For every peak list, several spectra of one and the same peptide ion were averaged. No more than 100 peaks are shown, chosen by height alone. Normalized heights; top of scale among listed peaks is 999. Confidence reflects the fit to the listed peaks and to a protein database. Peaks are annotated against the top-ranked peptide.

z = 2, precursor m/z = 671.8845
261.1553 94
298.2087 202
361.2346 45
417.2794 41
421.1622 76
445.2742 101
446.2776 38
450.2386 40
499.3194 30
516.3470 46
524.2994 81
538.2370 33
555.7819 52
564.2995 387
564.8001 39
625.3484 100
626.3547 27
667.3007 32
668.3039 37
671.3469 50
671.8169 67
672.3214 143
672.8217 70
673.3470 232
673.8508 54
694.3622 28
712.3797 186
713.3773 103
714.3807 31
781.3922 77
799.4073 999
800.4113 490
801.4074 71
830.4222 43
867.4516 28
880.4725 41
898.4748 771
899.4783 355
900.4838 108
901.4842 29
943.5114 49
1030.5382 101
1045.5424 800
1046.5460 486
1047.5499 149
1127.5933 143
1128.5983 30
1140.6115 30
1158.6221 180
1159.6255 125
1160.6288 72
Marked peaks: 261.1553 -> internal IF; 298.2087 -> b3; 417.2794 -> a4; 445.2742 -> b4; 446.2776 -> b4 M+1; 524.2994 -> y4; 625.3484 -> y5; 626.3547 -> y5 M+1; 694.3622 -> y6-H2O; 712.3797 -> y6; 713.3773 -> y6 M+1; 714.3807 -> y6 M+2; 781.3922 -> y7-H2O; 799.4073 -> y7; 800.4113 -> y7 M+1; 801.4074 -> y7 M+2; 880.4725 -> y8-H2O; 898.4748 -> y8; 899.4783 -> y8 M+1; 900.4838 -> y8 M+2; 901.4842 -> y8 M+3; 1045.5424 -> y9; 1046.5460 -> y9 M+1; 1047.5499 -> y9 M+2; 1140.6115 -> y10-H2O; 1158.6221 -> y10; 1159.6255 -> y10 M+1; 1160.6288 -> y10 M+2
Proposed peptide: AIIFVSSTYLTK
Conf.: 99%
Molecular formula: C64H103N13O18; Calculated monoisotopic mass: 1341.7544 Da; Backbone bonds with an ion: 7 of 11; Order not fixed by the main ion series: A1-I2, Y9-K12

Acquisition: Sample organism: Zea mays. Precursors were fragmented using CID.